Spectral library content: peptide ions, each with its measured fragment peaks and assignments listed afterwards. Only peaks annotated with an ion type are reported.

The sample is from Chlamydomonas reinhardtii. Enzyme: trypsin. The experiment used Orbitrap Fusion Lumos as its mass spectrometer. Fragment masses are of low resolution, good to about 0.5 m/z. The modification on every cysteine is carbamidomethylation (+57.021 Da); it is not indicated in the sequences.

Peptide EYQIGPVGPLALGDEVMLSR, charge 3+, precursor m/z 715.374
157.07 (126) = y1-H2O
175.11 (165) = y1
262.19 (206) = y2
265.13 (257) = a2
275.10 (146) = b2-H2O
358.17 (176) = y3-NH3
375.32 (194) = y3
403.19 (411) = b3-H2O
404.09 (122) = b3-H2O isotope
421.22 (291) = b3
489.26 (135) = y4-NH3
506.28 (289) = y4
516.24 (132) = b4-H2O
534.27 (121) = b4
591.27 (141) = b5
605.30 (268) = y5
606.41 (119) = y5 isotope
706.33 (116) = b14^2+
734.37 (292) = y6
735.41 (151) = y6 isotope
844.49 (219) = b8
849.42 (202) = y7
906.44 (1000) = y8
907.42 (465) = y8 isotope
1019.49 (489) = y9
1020.57 (214) = y9 isotope
1090.55 (230) = y10
Certainty: almost certain, 99%

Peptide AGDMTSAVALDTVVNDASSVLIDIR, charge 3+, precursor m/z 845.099
175.08 (214) = y1
244.02 (184) = b3
288.25 (1000) = y2
347.12 (110) = a4
403.19 (275) = y3
516.22 (96) = y4
545.14 (86) = b6-H2O
563.18 (117) = b6
616.18 (92) = b7-H2O
629.49 (236) = y5
634.23 (109) = b7
715.28 (132) = b8-H2O
728.38 (187) = y6
815.47 (149) = y7
902.46 (358) = y8
973.61 (245) = y9
1088.55 (178) = y10
1202.55 (223) = y11
1203.56 (115) = y11 isotope
Certainty: almost certain, 99%